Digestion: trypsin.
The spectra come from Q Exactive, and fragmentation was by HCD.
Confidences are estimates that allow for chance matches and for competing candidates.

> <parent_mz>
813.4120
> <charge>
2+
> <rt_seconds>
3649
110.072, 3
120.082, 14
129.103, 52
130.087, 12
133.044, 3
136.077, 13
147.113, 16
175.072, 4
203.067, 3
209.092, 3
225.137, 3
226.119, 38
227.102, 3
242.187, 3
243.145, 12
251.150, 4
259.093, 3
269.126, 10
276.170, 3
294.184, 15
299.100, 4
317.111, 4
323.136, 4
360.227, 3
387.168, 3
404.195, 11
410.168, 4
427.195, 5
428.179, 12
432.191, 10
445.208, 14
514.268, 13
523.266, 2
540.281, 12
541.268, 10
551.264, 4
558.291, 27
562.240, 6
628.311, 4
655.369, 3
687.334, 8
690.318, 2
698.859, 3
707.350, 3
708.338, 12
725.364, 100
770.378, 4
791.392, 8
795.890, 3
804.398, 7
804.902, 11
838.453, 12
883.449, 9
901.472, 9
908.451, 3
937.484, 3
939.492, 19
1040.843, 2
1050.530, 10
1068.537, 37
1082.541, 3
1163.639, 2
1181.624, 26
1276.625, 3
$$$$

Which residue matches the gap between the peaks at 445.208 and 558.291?
The interval measures 113.083 and matches leucine or isoleucine (L/I), residue mass 113.084.

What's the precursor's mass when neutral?
The value is 1624.809 Da, the product of (m/z − 1.00728) and 2.

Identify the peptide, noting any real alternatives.
DSNKIETIPNGYFK
Est. probability: 99%

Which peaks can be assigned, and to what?
120.082 imm(F), 129.103 y1-H2O, 130.087 y1-NH3, 136.077 imm(Y), 147.113 y1, 175.072 a2, 203.067 b2, 242.187 internal KI, 243.145 internal NK, 269.126 internal PNG, 276.170 y2-H2O, 294.184 y2, 299.100 b3-H2O, 317.111 b3, 427.195 b4-H2O, 428.179 b4-NH3, 432.191 internal PNGY, 445.208 b4, 514.268 y4, 540.281 b5-H2O, 541.268 b5-NH3, 558.291 b5, 628.311 y5, 655.369 y11²⁺, 687.334 b6, 708.338 y6-NH3, 725.364 y6, 770.378 b7-H2O, 804.902 precursor-NH3²⁺, 838.453 y7, 883.449 b8-H2O, 901.472 b8, 939.492 y8, 1050.530 y9-H2O, 1068.537 y9, 1181.624 y10

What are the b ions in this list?
b2, b3, b4, b5, b6 and b8.